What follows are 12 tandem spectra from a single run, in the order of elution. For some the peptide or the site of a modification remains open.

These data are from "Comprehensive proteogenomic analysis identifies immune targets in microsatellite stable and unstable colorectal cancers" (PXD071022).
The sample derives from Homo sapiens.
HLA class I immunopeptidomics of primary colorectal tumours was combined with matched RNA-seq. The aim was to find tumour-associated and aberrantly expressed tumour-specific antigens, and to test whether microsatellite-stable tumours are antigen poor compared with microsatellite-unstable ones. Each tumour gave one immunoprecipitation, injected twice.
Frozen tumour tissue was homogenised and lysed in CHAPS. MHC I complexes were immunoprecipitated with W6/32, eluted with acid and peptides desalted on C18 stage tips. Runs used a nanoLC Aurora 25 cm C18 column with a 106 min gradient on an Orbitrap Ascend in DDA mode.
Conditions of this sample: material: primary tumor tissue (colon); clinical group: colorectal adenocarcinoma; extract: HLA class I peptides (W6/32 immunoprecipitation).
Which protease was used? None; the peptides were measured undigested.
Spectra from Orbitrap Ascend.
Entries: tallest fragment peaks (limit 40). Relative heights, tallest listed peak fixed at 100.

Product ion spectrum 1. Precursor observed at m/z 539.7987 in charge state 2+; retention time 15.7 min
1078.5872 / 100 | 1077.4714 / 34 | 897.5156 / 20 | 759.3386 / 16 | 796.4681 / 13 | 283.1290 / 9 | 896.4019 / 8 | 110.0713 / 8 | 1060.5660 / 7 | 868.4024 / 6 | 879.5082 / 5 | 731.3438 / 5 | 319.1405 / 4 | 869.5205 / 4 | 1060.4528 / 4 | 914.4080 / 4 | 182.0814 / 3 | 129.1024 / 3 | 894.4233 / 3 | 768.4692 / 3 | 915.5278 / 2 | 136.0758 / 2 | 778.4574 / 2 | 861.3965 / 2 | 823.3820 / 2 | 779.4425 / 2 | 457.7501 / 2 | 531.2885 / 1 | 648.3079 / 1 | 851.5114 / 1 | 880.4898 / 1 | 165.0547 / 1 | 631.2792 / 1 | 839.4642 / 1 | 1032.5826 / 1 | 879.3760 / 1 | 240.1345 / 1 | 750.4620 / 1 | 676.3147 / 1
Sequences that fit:
* (pyro)-QKKKNSVTY (0.90)
PTMs: cyclisation to pyroglutamate on the N-terminus
Formula: C48H79N13O15
Calculated mass: 1077.5819 Da
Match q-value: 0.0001
Stretches of unproven order: Q1-K2, K3-V7
Fragment ions: {"1078.5872": "precursor", "897.5156": "b8", "796.4681": "b7", "283.1290": "y2", "879.5082": "b8-H2O", "869.5205": "a8", "182.0814": "y1", "768.4692": "a7", "136.0758": "immonium Y", "778.4574": "b7-H2O", "779.4425": "b7-NH3", "531.2885": "precursor-NH3++", "880.4898": "b8-NH3", "839.4642": "y7", "240.1345": "b2"}

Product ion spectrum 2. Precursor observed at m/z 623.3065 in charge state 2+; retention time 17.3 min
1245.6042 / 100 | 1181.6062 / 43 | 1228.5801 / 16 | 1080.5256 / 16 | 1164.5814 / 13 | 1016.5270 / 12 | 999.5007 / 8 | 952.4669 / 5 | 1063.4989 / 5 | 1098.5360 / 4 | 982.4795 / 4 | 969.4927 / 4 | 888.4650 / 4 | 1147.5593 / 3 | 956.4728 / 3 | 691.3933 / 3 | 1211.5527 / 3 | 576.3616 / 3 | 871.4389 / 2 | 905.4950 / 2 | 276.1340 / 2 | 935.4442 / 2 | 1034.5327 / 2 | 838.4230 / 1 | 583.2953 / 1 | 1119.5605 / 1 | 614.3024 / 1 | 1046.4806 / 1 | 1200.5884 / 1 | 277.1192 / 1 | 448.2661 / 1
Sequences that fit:
* RKYKDM(ox)NQF (0.90)
PTMs: oxidation on M6
Formula: C54H84N16O16S
Calculated mass: 1244.5972 Da
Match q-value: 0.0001
Stretches of unproven order: R1-Y3
Fragment ions: {"1245.6042": "precursor", "1080.5256": "b8", "1016.5270": "b8-CH4SO", "952.4669": "b7", "1063.4989": "b8-NH3", "888.4650": "b7-CH4SO", "691.3933": "b5", "576.3616": "b4", "276.1340": "y2-H2O", "935.4442": "b7-NH3", "838.4230": "b6", "614.3024": "precursor-H2O++", "277.1192": "y2-NH3", "448.2661": "b3"}

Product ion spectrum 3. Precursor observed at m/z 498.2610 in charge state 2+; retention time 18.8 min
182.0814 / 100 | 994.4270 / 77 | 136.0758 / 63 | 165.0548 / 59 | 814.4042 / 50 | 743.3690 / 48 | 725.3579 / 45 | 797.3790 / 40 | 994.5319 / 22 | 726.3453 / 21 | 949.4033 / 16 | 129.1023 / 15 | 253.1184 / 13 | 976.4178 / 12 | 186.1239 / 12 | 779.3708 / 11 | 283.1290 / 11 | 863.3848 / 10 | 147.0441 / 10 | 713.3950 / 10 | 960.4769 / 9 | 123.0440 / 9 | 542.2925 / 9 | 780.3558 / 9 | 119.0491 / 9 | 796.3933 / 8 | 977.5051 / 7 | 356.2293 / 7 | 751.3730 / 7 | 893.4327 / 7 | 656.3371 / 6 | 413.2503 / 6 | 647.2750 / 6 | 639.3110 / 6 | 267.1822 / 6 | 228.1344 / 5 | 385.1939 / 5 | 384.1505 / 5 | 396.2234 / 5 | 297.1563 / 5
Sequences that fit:
* KQVQTQTY (0.90)
PTMs: none
Formula: C43H70N12O15
Calculated mass: 994.5084 Da
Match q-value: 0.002
Stretches of unproven order: K1-V3, Q4-Q6
Fragment ions: {"182.0814": "y1", "136.0758": "immonium Y", "283.1290": "y2", "713.3950": "b6", "356.2293": "b3"}
Further peaks fit a co-eluting peptide: GKVQENSAY (2+), giving b2 186.1239, y2 253.1184, b4 413.2503, b5 542.2925, b6 656.3371, b7 743.3690, b8 814.4042

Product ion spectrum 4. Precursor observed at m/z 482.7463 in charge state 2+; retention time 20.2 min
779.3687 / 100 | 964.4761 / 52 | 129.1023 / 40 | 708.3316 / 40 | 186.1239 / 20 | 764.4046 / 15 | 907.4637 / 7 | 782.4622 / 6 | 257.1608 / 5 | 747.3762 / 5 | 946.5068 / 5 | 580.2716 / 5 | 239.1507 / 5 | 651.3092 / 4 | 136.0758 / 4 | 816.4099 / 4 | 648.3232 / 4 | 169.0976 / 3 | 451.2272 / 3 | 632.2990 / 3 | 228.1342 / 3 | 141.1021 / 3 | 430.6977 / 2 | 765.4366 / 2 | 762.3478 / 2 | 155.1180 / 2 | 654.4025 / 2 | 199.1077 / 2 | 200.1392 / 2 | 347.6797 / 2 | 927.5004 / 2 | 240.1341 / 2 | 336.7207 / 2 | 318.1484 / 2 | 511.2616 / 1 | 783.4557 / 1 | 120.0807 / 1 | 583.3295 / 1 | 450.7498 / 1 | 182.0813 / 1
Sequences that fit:
* GKAGAEREF (0.98)
PTMs: none
Formula: C41H65N13O14
Calculated mass: 963.4774 Da
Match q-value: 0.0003
Stretches of unproven order: R7-F9
Fragment ions: {"779.3687": "y7", "708.3316": "y6", "186.1239": "b2", "907.4637": "y8", "257.1608": "b3", "580.2716": "y4", "239.1507": "b3-H2O", "651.3092": "y5", "169.0976": "b2-NH3", "451.2272": "y3", "762.3478": "y7-NH3", "200.1392": "int KA", "240.1341": "b3-NH3", "120.0807": "immonium F"}

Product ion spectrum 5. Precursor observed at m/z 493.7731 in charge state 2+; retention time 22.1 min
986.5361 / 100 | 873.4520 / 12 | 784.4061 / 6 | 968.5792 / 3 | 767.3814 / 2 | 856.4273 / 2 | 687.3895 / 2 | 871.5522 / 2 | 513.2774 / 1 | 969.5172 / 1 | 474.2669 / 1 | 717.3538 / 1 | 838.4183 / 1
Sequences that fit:
* IRQDRDAL (0.85)
* LNRERDAL (0.10)
Different peptides fit this precursor.
PTMs: none
Formula: C40H71N15O14
Calculated mass: 985.5305 Da
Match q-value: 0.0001
Stretches of unproven order: Q3-D4, R5-D6, A7-L8
Fragment ions under the best match: {"986.5361": "precursor", "873.4520": "y7", "784.4061": "b6", "767.3814": "b6-NH3", "856.4273": "y7-NH3", "513.2774": "b4", "474.2669": "y4", "717.3538": "y6", "838.4183": "b7-NH3"}

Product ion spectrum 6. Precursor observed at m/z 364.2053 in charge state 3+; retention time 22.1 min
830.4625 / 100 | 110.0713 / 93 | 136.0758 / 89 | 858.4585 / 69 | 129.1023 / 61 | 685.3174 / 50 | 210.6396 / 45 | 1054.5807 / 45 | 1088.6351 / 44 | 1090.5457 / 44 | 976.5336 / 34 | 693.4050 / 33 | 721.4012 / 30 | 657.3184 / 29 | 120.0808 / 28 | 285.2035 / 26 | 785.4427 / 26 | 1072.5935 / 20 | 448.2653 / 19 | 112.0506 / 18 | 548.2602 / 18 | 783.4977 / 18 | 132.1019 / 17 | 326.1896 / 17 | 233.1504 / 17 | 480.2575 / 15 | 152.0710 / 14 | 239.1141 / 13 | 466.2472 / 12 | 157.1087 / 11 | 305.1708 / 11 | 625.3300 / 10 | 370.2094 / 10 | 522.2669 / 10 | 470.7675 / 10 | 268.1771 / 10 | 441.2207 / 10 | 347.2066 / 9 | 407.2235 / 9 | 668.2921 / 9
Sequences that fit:
* RKYSSVHTI (0.99)
PTMs: none
Formula: C48H79N15O14
Calculated mass: 1089.5931 Da
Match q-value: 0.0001
Stretches of unproven order: R1-K2, S4-V6
Fragment ions: {"830.4625": "a7", "110.0713": "immonium H", "136.0758": "immonium Y", "858.4585": "b7", "693.4050": "a6", "721.4012": "b6", "285.2035": "b2", "448.2653": "b3", "132.1019": "y1", "233.1504": "y2", "480.2575": "b8++", "625.3300": "y6-H2O", "370.2094": "y3", "268.1771": "b2-NH3"}

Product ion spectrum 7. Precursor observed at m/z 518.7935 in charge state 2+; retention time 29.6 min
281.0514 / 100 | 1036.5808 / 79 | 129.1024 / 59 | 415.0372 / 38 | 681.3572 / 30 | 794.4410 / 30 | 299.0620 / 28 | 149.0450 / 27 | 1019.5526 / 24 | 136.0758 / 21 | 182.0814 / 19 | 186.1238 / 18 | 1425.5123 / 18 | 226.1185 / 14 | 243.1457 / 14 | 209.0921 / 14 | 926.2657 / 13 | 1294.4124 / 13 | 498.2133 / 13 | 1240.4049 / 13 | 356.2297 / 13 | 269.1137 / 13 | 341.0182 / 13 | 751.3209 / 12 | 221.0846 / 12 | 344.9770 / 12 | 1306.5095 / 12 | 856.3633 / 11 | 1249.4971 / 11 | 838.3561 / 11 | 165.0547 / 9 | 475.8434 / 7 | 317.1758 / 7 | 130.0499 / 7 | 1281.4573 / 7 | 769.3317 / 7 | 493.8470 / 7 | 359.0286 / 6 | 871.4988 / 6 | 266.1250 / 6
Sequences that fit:
* NKINSSVKF (0.50)
* NKITTKNAF (0.20)
* KNIERTLY (0.10)
Different peptides fit this precursor.
Fragment ions under the best match: {"1036.5808": "precursor", "681.3572": "y6", "794.4410": "y7", "226.1185": "b2-NH3", "243.1457": "b2", "356.2297": "b3", "871.4988": "b8"}

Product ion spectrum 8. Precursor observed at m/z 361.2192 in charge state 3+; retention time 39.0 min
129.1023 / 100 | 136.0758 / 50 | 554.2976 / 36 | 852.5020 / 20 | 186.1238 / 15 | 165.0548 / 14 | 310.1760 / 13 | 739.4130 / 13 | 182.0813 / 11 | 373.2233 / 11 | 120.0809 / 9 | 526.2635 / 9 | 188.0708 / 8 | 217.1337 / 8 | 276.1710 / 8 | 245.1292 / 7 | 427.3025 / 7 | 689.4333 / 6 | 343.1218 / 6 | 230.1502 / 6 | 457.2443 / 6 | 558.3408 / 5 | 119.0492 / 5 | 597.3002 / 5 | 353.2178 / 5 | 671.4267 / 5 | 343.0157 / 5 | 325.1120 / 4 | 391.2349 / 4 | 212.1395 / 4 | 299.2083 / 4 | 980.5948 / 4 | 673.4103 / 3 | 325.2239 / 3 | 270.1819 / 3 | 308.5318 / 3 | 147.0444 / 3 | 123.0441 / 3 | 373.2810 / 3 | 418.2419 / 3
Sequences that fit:
* TKLGKPFKY (0.99)
PTMs: none
Formula: C53H84N12O12
Calculated mass: 1080.6332 Da
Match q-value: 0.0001
Stretches of unproven order: G4-K5
Fragment ions: {"136.0758": "immonium Y", "554.2976": "y4", "852.5020": "y7", "186.1238": "int GK", "310.1760": "y2", "739.4130": "y6", "182.0813": "y1", "373.2233": "int KPF", "120.0809": "immonium F", "217.1337": "int PF-CO", "276.1710": "int FK", "245.1292": "int PF", "427.3025": "int KLGK", "230.1502": "b2", "457.2443": "y3", "212.1395": "b2-H2O", "299.2083": "int KLG", "980.5948": "y8", "325.2239": "b3-H2O", "418.2419": "y7-NH3++"}

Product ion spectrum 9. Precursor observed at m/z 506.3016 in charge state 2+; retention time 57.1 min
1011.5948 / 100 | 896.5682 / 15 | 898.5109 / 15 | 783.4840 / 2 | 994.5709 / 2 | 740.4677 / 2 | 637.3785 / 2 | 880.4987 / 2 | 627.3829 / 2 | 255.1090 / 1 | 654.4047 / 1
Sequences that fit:
* DRILRPEL (0.95)
PTMs: none
Formula: C44H78N14O13
Calculated mass: 1010.5873 Da
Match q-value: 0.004
Stretches of unproven order: L4-R5, P6-E7
Fragment ions: {"1011.5948": "precursor", "896.5682": "y7", "740.4677": "y6", "637.3785": "b5-NH3", "880.4987": "b7", "627.3829": "y5", "255.1090": "b2-NH3", "654.4047": "b5"}

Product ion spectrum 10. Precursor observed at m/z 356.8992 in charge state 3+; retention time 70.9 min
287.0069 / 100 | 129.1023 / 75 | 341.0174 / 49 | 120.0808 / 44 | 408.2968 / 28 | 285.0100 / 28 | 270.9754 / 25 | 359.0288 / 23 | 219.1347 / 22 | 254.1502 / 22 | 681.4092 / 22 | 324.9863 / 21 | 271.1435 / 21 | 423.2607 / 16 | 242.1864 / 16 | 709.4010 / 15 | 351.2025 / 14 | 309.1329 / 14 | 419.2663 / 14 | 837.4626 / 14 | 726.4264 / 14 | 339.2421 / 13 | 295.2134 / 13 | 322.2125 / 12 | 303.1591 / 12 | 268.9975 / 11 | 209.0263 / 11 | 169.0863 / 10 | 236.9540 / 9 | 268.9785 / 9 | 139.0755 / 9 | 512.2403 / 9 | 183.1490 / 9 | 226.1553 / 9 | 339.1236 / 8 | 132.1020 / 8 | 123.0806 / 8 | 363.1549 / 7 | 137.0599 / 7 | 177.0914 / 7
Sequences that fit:
* LKPPPIKLY (0.75)
* KLPPLLKPY (0.10)
Different peptides fit this precursor.
Fragment ions under the best match: {"423.2607": "y3", "242.1864": "b2", "419.2663": "b4-NH3", "339.2421": "b3", "322.2125": "b3-NH3"}

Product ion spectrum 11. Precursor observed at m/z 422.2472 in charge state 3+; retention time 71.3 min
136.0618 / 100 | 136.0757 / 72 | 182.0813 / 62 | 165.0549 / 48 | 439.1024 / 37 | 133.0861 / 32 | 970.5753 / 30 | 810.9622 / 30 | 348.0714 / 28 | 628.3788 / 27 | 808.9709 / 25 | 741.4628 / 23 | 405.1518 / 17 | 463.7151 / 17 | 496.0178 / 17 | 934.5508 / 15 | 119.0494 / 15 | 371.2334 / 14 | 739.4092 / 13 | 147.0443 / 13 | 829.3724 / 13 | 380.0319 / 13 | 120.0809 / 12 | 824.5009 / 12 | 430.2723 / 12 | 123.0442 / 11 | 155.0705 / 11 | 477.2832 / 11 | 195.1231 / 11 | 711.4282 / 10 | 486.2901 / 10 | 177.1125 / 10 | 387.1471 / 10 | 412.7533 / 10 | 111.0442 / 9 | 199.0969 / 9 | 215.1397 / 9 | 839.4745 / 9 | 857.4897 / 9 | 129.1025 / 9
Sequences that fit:
* RKLTELTQLY (0.90)
PTMs: none
Formula: C57H97N15O17
Calculated mass: 1263.7187 Da
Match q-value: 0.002
Stretches of unproven order: R1-E5, T7-Q8
Fragment ions: {"136.0757": "immonium Y", "182.0813": "y1", "970.5753": "b8", "628.3788": "b5", "741.4628": "b6", "371.2334": "b6++", "824.5009": "b7-H2O", "412.7533": "b7-H2O++"}

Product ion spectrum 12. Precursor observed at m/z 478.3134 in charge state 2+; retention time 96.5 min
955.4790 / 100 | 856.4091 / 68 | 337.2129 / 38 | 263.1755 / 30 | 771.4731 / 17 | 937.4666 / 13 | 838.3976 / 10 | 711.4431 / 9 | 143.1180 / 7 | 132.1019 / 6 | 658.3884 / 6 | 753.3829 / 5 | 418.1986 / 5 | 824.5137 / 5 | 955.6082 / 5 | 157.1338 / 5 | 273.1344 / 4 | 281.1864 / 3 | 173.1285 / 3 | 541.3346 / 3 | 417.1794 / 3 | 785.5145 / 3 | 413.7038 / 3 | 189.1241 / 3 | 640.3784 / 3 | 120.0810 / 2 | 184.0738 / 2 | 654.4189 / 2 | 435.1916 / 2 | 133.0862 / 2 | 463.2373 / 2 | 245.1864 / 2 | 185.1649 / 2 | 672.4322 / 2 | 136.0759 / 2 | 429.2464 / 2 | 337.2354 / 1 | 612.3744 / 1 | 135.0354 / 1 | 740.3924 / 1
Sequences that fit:
* GLLEKAVLL (0.50)
* VALSLGLGLL (0.20)
* LGLSAVLGLL (0.10)
* VALSIAVGLL (0.05)
Different peptides fit this precursor.
Fragment ions under the best match: {"711.4431": "b7", "143.1180": "a2", "132.1019": "y1", "824.5137": "b8", "541.3346": "b5", "785.5145": "y7", "654.4189": "y6-H2O", "245.1864": "y2", "672.4322": "y6", "612.3744": "b6"}